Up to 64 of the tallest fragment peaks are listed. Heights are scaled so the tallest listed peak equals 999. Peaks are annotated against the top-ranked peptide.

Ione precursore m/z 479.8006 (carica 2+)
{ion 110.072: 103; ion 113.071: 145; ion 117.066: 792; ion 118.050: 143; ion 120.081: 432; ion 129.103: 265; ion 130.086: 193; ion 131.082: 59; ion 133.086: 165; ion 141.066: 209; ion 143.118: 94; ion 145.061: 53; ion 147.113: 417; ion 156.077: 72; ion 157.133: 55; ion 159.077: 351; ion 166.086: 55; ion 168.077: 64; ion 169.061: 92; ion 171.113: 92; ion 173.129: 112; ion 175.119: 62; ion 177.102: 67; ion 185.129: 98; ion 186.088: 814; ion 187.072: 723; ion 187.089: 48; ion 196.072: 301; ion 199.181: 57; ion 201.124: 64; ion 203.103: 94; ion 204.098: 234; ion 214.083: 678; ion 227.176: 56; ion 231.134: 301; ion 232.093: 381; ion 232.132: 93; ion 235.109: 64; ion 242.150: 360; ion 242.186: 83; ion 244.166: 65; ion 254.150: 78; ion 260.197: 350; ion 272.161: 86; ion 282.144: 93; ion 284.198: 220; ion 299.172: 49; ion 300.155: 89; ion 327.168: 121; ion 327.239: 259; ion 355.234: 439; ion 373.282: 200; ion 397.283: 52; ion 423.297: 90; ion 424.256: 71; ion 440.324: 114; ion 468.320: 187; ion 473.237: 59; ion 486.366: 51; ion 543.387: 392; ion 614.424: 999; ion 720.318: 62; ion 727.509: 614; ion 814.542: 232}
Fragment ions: 147.11 = y1 +K | 260.20 = y2 +L | 373.28 = y3 +L | 486.37 = y4 +L | 543.39 = y5 +G | 614.42 = y6 +A | 727.51 = y7 +I | 814.54 = y8 +S | 145.06 = b1 +(+57.02)-S | 232.09 = b2 +S | 473.24 = b5 +IAG | 129.10 = y1-H2O | 130.09 = y1-NH3 | 242.19 = y2-H2O | 214.08 = b2-H2O | 327.17 = b3-H2O | 117.07 = a1 | 204.10 = a2 | 143.12 = internal-GL-CO | 157.13 = internal-IA-CO | 171.11 = internal-GL | 173.13 = internal-SI-CO | 185.13 = internal-IA | 199.18 = internal-LL-CO | 201.12 = internal-SI | 227.18 = internal-LL | 242.15 = internal-IAG | 254.15 = internal-SIA-H2O | 272.16 = internal-SIA | 284.20 = internal-GLL | 355.23 = internal-IAGL | 397.28 = internal-GLLL
Proposed peptide: (+57.02)-SSIAGLLLK (probable)
Protein's organism: Homo sapiens
Precursor neutral mass: 957.587 Da
Stretches of unproven order: none

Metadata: organism=Homo sapiens. The study evaluates tape stripping of the stratum corneum as a non-invasive way to profile the skin proteome in actinic keratosis. Tape strips from lesional and normal skin of five patients were analysed by label-free LC-MS/MS, each in two technical replicate injections. The sample: material: skin stratum corneum (tape strip); clinical group: actinic keratosis lesion. The enzyme used for digestion was trypsin. Instrument = Q Exactive; fragmentation = HCD.